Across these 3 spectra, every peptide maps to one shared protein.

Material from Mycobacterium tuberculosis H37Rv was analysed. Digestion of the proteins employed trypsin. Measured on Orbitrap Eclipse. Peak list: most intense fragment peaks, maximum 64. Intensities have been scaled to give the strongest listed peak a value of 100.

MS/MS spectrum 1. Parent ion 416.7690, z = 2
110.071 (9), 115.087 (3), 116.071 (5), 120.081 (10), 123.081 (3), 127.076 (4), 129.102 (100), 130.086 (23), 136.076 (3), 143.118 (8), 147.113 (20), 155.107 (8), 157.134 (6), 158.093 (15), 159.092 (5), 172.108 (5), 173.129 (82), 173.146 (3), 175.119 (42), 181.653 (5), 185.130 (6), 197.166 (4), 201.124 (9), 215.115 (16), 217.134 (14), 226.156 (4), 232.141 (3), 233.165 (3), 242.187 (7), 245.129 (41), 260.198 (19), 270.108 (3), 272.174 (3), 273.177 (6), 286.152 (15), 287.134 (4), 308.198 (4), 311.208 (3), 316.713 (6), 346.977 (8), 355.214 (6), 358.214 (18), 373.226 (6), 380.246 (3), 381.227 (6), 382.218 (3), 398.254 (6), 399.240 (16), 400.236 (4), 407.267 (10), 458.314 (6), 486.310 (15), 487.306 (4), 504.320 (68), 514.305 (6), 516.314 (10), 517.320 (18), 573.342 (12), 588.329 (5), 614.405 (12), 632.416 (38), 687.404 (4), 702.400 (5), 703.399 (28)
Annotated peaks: 147.113 [y1 +K]; 260.198 [y2 +I]; 407.267 [y3 +F]; 504.320 [y4 +P]; 632.416 [y5 +K]; 316.713 [y5^2]; 201.124 [b2 +SL]; 573.342 [b5 +KPF]; 129.102 [y1-18]; 130.086 [y1-17]; 242.187 [y2-18]; 486.310 [y4-18]; 308.198 [y5-17^2]; 311.208 [b3-18]; 173.129 [a2]; 358.214 [PFI internal]; 373.226 [KPF internal]; 120.081 [imm F]
Assignment: SLKPFIK (secure)

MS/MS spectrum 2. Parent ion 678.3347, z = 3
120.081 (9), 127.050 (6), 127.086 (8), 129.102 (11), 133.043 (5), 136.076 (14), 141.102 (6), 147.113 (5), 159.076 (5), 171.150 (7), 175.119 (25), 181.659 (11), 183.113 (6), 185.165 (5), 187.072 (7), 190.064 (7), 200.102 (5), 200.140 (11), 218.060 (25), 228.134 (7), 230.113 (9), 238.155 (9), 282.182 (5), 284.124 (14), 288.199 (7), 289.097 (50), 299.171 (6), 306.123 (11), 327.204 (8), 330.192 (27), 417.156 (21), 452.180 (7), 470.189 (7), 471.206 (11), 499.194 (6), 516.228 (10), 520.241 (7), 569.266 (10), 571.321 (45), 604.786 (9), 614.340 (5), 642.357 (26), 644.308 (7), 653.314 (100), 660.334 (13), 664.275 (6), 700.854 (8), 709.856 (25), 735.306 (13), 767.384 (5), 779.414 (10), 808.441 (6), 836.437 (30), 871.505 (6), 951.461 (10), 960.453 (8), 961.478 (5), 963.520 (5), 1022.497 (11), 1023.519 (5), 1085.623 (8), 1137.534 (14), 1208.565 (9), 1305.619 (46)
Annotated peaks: 175.119 [y1 +R]; 571.321 [y5]; 642.357 [y6 +A]; 779.414 [y7 +H]; 836.437 [y8 +G]; 951.461 [y9 +D]; 1022.497 [y10 +A]; 1137.534 [y11 +D]; 569.266 [y11^2]; 1208.565 [y12 +A]; 604.786 [y12^2]; 1305.619 [y13 +P]; 653.314 [y13^2]; 709.856 [y14^2 +L]; 218.060 [b2 +C[Carbamidomethyl]G]; 289.097 [b3 +A]; 417.156 [b4 +Q]; 516.228 [b5 +V]; 644.308 [y13-18^2]; 700.854 [y14-18^2]; 499.194 [b5-17]; 133.043 [a1]; 190.064 [a2]; 159.076 [AD-28 internal]; 187.072 [AD internal]; 200.102 [AQ internal]; 200.140 [QV-28 internal]; 228.134 [QV internal]; 282.182 [LPA internal]; 284.124 [PAD internal]; 299.171 [AQV internal]; 327.204 [QVV internal]; 470.189 [PADAD internal]
Assignment: C[Carbamidomethyl]GAQVVLPADADGHAPGLER (secure)

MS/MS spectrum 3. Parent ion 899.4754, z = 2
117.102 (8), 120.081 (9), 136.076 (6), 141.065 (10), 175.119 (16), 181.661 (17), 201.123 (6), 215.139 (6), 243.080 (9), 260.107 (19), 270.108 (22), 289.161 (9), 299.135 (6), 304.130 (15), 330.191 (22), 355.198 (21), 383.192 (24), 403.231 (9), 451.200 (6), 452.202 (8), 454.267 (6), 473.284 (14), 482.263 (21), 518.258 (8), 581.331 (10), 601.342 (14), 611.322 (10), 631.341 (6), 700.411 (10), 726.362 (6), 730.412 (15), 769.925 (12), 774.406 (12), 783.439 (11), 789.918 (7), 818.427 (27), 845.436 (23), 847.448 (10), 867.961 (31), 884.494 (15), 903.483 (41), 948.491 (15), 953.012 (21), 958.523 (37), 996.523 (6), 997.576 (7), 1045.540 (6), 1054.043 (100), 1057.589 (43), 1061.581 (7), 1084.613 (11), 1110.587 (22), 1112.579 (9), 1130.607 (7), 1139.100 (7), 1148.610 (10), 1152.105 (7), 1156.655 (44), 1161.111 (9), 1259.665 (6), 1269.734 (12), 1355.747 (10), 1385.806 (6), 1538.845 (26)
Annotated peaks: 175.119 [y1 +R]; 403.231 [y3 +LD]; 518.258 [y4 +D]; 631.341 [y5 +L]; 730.412 [y6 +V]; 845.436 [y7 +D]; 958.523 [y8 +L]; 1057.589 [y9 +V]; 1156.655 [y10 +V]; 1269.734 [y11 +I]; 1538.845 [y14 +PGD]; 769.925 [y14^2]; 260.107 [b2 +VC[Carbamidomethyl]]; 270.108 [PGD internal]; 383.192 [PGDI internal]; 482.263 [PGDIV internal]; 581.331 [PGDIVV internal]
Assignment: VC[Carbamidomethyl]PGDIVVLDVLDLDR (secure)

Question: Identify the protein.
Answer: SteA-like C-terminal domain-containing protein (Rv1697, O33198).

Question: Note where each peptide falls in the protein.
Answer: VCPGDIVVLDVLDLDR (33-48), SLKPFIK (197-203), CGAQVVLPADADGHAPGLER (243-262).

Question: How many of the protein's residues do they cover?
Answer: The sequence coverage is 43 of 393 residues, equal to 11%.